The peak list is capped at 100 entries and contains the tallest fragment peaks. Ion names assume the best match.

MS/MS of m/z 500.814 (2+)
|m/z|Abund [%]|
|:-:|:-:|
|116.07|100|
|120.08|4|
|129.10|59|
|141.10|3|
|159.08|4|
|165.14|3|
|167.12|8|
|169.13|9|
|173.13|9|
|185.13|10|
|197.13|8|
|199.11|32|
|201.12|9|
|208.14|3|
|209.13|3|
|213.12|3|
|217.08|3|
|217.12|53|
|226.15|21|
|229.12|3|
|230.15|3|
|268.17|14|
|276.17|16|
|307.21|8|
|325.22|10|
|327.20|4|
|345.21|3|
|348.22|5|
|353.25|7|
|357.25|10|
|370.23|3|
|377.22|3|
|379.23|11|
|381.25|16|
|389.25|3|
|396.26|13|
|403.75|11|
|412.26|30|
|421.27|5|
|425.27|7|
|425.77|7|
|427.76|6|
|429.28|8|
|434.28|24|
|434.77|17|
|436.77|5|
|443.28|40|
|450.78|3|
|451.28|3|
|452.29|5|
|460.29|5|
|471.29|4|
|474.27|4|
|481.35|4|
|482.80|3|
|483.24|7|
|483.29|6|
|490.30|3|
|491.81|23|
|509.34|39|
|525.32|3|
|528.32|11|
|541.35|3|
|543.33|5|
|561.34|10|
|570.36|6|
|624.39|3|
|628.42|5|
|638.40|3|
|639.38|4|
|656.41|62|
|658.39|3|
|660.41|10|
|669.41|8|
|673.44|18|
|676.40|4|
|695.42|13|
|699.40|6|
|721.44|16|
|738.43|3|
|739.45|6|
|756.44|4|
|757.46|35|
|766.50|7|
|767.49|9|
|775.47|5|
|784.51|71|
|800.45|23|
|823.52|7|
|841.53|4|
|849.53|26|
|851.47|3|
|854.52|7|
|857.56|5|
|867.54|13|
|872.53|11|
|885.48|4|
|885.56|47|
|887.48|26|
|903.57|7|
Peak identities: 116.07 = y1, 120.08 = Imm-F, 169.13 = int PV-28, 185.13 = int AI, 197.13 = int PV, 199.11 = y2-18, 208.14 = b2-18, 209.13 = b2-17, 217.12 = y2, 226.15 = b2, 230.15 = int KT, 268.17 = int PVA, 276.17 = int FK, 307.21 = b3-18, 325.22 = b3, 327.20 = y3-18, 345.21 = y3, 377.22 = int FKT, 379.23 = b4-17, 381.25 = int PVAI, 389.25 = int IFK, 396.26 = b4, 427.76 = y8-18^2, 434.28 = b8-18^2, 434.77 = b8-17^2, 436.77 = y8^2, 443.28 = b8^2, 460.29 = int AIFK, 474.27 = y4-18, 481.35 = a5, 490.30 = int IFKT, 491.81 = p-18^2, 509.34 = b5, 528.32 = int PVAIF, 628.42 = a6, 638.40 = b6-18, 639.38 = b6-17, 656.41 = b6, 658.39 = y6-18, 676.40 = y6, 757.46 = y7-18, 766.50 = b7-18, 767.49 = b7-17, 775.47 = y7, 784.51 = b7, 854.52 = y8-18, 857.56 = a8, 867.54 = b8-18, 872.53 = y8, 885.56 = b8
Peptide call: KPVAIFKTP
Reliability: very high, 99%
Modified residues: none
Calculated mass: 999.6117 Da
Cleavages seen: 8 of 8
From protein: ATP-dependent DNA helicase Q5 (RECQL5, O94762)
Position in protein: 211-219
Order taken from the database: none

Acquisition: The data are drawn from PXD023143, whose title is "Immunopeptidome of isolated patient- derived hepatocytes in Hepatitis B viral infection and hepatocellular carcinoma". The biological source of the sample is Homo sapiens. The sample: extract: HLA-I bound peptides (immunoprecipitation). The workflow contained no protease digestion step. Spectra were acquired by HCD fragmentation; the instrument was Orbitrap Fusion Lumos.